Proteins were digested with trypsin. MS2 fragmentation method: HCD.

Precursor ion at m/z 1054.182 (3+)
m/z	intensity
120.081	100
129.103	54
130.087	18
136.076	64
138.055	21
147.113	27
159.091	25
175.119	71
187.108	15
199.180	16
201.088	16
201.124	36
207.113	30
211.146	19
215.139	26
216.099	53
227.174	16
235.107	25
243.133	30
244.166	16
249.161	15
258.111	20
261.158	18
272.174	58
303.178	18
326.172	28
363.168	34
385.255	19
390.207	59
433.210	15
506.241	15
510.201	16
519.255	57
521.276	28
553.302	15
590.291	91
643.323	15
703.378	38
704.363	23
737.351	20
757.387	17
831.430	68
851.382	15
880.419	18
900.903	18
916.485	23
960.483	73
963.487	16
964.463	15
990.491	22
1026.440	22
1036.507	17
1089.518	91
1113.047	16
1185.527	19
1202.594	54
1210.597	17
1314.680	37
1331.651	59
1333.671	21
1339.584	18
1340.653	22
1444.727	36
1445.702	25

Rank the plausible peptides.
TNFM[+15.9949]YQVDTLKDMLLELEEQLAESQR (prob. 90%); alternatively TNFMYQVDTLKDM[+15.9949]LLELEEQLAESQR (prob. 10%)

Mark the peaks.
120.081 (imm. F), 1089.518 (y9), 590.291 (y5), 960.483 (y8), 175.119 (y1), 831.430 (y7), 136.076 (imm. Y), 1331.651 (y11), 390.207 (y3), 519.255 (y4), 1202.594 (y10), 216.099 (b2), 703.378 (y6), 1444.727 (y12), 363.168 (b3), 243.133 (int. LE), 215.139 (int. TL), 258.111 (int. EQ), 303.178 (y2), 1036.507 (b17^2), 199.180 (int. LL-CO), 227.174 (int. LL), 510.201 (b4), 201.088 (int. AE)

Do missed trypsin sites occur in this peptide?
1 left uncut: after K11.

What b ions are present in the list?
b2, b3, b4 and b17.